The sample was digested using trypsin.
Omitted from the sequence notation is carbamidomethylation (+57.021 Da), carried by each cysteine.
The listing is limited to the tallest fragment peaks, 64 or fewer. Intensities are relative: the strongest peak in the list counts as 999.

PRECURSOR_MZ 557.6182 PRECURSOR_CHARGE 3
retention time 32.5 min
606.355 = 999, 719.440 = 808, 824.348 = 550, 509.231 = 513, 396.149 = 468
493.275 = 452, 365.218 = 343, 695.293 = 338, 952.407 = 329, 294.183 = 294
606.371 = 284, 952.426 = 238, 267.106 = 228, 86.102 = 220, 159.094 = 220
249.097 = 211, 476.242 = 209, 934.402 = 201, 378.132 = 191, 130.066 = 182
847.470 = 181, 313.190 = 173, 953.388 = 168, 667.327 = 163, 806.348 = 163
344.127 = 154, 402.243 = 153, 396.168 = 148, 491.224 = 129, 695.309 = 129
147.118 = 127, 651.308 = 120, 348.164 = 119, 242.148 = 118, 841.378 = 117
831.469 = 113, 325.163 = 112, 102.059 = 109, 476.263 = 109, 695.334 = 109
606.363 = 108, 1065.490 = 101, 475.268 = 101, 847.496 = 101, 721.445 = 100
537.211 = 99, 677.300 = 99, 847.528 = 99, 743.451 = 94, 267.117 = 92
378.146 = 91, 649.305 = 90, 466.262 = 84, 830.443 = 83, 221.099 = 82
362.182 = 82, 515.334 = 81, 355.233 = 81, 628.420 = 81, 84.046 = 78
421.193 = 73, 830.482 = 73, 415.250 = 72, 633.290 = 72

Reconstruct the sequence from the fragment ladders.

From precursor m/z 557.6182 and charge 3+, the neutral mass comes to 1669.833 Da.

y-ion series, C-terminus onward, starting at 19.018 (water plus a proton):
y(n) 365.218: +346.200 = a gap (residues unknown)
y(n) 493.275: +128.057 = Q
y(n) 606.355: +113.080 = L/I
y(n) 719.440: +113.085 = L/I
y(n) 847.496: +128.056 = Q
Difference between MH+ and the last y ion: 823.34 = a gap (residues unknown)

The b series is read from the N-terminus and starts from a proton (1.007):
b2 267.106: +266.099 = a gap consistent with E + H
b3 396.149: +129.043 = E
b4 509.231: +113.082 = L/I
b5 695.309: +186.078 = W
b6 824.348: +129.039 = E
b7 952.407: +128.059 = Q
b8 1065.490: +113.083 = L/I

Combined: <gap 266.099>ELWEQLLQ<gap 346.200>. These steps give only the mass of each gap. Mass does not tell L from I, so L stands for either.

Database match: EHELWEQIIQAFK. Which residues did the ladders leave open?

The gap of 266.099 is EH, calculated 266.102.
The gap of 346.200 is AFK, calculated 346.200.
The whole peptide comes to 1669.846 Da, against 1669.833 measured.

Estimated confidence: 0.99
Fragment assignments: 242.15 internal QI | 249.10 b2-H2O | 267.11 b2 | 355.23 internal QII | 365.22 y3 | 396.15 b3 | 476.24 y4-NH3 | 491.22 b4-H2O | 493.28 y4 | 509.23 b4 | 606.36 y5 | 677.30 b5-H2O | 695.31 b5 | 719.44 y6 | 806.35 b6-H2O | 824.35 b6 | 847.50 y7 | 934.40 b7-H2O | 952.41 b7 | 1065.49 b8